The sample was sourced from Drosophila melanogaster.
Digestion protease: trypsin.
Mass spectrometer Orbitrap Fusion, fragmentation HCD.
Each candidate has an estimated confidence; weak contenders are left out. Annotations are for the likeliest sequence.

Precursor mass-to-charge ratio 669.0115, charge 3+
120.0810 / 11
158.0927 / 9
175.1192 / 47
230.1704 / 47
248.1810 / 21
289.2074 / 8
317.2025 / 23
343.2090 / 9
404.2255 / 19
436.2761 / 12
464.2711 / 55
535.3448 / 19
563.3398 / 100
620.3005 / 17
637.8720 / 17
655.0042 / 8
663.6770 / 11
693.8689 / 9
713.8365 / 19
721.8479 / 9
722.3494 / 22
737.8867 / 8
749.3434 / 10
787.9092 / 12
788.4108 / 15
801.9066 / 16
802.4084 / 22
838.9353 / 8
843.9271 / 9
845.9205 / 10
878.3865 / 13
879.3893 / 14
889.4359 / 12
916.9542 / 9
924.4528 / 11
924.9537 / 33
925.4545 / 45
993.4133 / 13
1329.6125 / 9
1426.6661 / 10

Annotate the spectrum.
563.3398 is b3; 464.2711 is b2; 175.1192 is y1; 230.1704 is cleaved tag; 317.2025 is b1; 404.2255 is y3; 535.3448 is a3; 620.3005 is y5; 879.3893 is y7 isotope; 993.4133 is y8; 878.3865 is y7; 436.2761 is a2; 120.0810 is immonium F; 749.3434 is y6; 721.8479 is y12++; 158.0927 is y1-NH3; 289.2074 is a1

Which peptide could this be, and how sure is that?
* [TMT6plex]-SFVPPVRDEESETQR (almost certain)

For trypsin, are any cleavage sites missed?
Total missed: 1 (after R7).